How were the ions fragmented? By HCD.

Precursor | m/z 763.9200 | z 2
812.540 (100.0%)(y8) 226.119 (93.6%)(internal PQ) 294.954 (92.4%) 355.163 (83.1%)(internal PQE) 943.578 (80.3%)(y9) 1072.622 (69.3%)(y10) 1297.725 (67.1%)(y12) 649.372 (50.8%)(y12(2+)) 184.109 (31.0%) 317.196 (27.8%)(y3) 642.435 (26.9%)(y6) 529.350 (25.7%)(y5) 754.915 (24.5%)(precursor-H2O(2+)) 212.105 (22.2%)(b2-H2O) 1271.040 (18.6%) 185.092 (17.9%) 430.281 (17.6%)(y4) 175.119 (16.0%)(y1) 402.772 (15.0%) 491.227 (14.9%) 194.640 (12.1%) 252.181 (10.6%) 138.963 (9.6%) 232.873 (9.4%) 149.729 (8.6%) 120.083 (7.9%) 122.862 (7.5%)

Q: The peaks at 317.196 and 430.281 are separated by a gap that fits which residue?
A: The difference is 113.085, which corresponds to leucine or isoleucine (L/I), residue mass 113.084.

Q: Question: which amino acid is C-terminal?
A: R, arginine.

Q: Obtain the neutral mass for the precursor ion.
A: With 1.00728 as the proton mass, (m/z − 1.00728) × 2 = 1525.825 Da.

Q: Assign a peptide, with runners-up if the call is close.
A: QTPQEMGLIVIAAR, 0.99

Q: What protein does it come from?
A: Biotin--protein ligase (HLCS, P50747), residues 488 to 501.

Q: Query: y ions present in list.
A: y1, y3, y4, y5, y6, y8, y9, y10 and y12.